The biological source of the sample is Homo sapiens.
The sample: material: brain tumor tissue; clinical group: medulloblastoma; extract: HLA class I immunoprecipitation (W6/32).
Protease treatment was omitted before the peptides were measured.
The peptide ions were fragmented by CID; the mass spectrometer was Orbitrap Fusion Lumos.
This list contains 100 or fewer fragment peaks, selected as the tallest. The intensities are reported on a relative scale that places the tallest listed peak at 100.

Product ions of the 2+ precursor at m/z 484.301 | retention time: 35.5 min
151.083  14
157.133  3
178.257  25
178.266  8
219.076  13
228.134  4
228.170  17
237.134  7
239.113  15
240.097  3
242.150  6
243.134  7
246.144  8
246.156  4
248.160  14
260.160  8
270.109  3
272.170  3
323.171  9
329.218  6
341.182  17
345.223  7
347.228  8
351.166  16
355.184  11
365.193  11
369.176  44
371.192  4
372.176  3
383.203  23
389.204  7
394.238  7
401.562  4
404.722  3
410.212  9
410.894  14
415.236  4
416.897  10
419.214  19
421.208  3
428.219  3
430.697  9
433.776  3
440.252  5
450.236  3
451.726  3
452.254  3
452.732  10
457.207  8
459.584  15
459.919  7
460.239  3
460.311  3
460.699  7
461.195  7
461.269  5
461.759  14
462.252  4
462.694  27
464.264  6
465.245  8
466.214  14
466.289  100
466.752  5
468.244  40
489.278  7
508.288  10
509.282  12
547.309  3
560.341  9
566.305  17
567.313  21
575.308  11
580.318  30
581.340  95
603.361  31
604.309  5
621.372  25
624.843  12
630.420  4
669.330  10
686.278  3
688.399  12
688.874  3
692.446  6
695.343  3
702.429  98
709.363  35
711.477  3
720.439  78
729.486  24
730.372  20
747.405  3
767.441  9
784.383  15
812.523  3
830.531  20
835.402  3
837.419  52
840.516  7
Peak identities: y2 (248.160) | y3 (347.228) | y4 (460.311) | y6 (630.420) | y7 (729.486) | y8 (830.531) | b2 (239.113) | b5 (508.288) | b6 (621.372) | b7 (720.439) | y3-H2O (329.218) | y7-H2O (711.477) | y8-H2O (812.523) | b6-H2O (603.361) | b7-H2O (702.429) | a7 (692.446)
Peptide candidates:
1. HTVGIIVKT - secure
Modifications: none
Elemental formula: C44H78N12O12
Matched intensity: 25%
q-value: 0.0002
Protein match: PHD finger protein 12 (PHF12, Q96QT6)
Residues: 596-604
Organism: Homo sapiens
Observed mass: 966.587 Da